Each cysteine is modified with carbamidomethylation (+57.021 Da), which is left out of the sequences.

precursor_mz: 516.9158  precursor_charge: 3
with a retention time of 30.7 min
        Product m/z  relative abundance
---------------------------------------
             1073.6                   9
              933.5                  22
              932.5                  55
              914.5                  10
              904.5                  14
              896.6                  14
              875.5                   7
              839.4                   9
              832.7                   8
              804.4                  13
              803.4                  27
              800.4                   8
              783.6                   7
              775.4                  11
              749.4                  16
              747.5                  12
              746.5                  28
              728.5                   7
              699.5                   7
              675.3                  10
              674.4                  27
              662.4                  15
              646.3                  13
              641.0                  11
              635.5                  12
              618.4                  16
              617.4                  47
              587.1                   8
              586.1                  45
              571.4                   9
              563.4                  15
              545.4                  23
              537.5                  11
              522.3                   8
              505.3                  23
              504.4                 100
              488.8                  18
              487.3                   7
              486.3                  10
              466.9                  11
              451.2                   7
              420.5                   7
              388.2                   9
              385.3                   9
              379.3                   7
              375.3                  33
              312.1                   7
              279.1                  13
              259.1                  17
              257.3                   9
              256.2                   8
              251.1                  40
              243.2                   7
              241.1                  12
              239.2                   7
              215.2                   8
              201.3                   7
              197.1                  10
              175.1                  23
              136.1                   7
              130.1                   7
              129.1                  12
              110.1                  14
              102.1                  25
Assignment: VRECEEEIESLR, 99%
Modifications: only the fixed ones; Bond coverage: 9 of 11; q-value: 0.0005; From protein: Uncharacterized protein (TGME49_244470, S8GFE9); Organism: Toxoplasma gondii
Marked peaks: 175.1 y(1), 375.3 y(3), 504.4 y(4), 617.4 y(5), 746.5 y(6), 875.5 y(7), 256.2 b(2), 385.3 b(3), 545.4 b(4), 674.4 b(5), 803.4 b(6), 932.5 b(7), 466.9 b(7)(2+), 486.3 y(4)-H2O, 728.5 y(6)-H2O, 239.2 b(2)-NH3, 914.5 b(7)-H2O, 646.3 a(5), 505.3 y(4) 13C, 618.4 y(5) 13C, 675.3 b(5) 13C, 747.5 y(6) 13C, 804.4 b(6) 13C, 933.5 b(7) 13C

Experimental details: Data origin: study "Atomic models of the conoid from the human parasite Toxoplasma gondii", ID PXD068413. Source organism: Toxoplasma gondii. Protease used: trypsin. Acquisition was done on Orbitrap Eclipse. MS2 resolution: low (0.5 m/z tolerance).